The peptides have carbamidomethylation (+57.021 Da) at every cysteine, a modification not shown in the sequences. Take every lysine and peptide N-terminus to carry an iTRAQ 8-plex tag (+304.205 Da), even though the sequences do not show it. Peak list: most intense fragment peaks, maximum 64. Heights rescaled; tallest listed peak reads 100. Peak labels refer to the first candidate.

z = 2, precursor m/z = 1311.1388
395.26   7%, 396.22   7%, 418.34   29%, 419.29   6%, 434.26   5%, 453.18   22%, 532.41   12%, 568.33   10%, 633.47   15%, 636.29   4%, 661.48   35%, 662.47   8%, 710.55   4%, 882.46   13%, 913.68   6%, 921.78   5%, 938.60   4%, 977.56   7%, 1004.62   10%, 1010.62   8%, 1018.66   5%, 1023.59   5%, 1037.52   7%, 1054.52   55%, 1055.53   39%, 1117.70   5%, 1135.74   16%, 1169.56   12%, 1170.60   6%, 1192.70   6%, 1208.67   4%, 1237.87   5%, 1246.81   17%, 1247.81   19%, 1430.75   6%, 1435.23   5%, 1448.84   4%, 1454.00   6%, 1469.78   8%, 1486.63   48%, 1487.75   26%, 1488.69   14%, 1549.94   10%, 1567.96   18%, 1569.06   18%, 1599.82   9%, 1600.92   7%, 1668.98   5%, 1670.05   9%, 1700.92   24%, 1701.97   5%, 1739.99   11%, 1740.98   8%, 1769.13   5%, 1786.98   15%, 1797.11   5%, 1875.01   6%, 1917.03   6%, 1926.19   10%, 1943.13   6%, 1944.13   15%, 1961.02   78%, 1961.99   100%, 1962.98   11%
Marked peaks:
  453.18 y3 +YDR
  568.33 y4 +D
  882.46 y7 +GQE
  1054.52 y9 +TA
  1169.56 y10 +D
  1486.63 y13 +GLF
  1599.82 y14 +L
  1700.92 y15 +T
  1961.02 y17 +PY
  418.34 b1 +I
  532.41 b3 +GG
  661.48 b4 +E
  1135.74 b8
  1192.70 b9 +G
  1567.96 b12 +LFD
  1668.98 b13 +T
  1739.99 b14 +A
  1797.11 b15 +G
  1037.52 y9-NH3
  1469.78 y13-NH3
  1004.62 b7-H2O
  1117.70 b8-H2O
  1549.94 b12-H2O
  633.47 a4
  419.29 b1 isotope
  662.47 b4 isotope
  1055.53 y9 isotope
  1170.60 y10 isotope
  1487.75 y13 isotope
  1569.06 b12 isotope
  1600.92 y14 isotope
  1701.97 y15 isotope
  1740.98 b14 isotope
  1961.99 y17 isotope
Sequence: IGGEPYTLGLFDTAGQEDYDR
ID confidence: firm
Competing matches: none
Theoretical neutral mass: 2620.2600 Da
Matched intensity: 75%
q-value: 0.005
Source protein: Cell division control protein 42 homolog (Cdc42, Q8CFN2)
Residues: 46-66
Neutral mass: 2620.263 Da
Cleavage: one end was not made by the enzyme

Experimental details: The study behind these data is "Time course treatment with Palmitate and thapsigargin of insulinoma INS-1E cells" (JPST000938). The sample comes from Rattus rattus. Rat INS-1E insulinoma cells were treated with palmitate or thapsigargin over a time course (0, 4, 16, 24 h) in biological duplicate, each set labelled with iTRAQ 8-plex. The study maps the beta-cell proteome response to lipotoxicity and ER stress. Recorded for this sample: material: INS-1E insulinoma cells; strain: INS-1E. Cleaved with trypsin. Acquisition details: instrument LTQ Orbitrap Velos, fragmentation CID. Fragment m/z values are accurate only to about 0.5.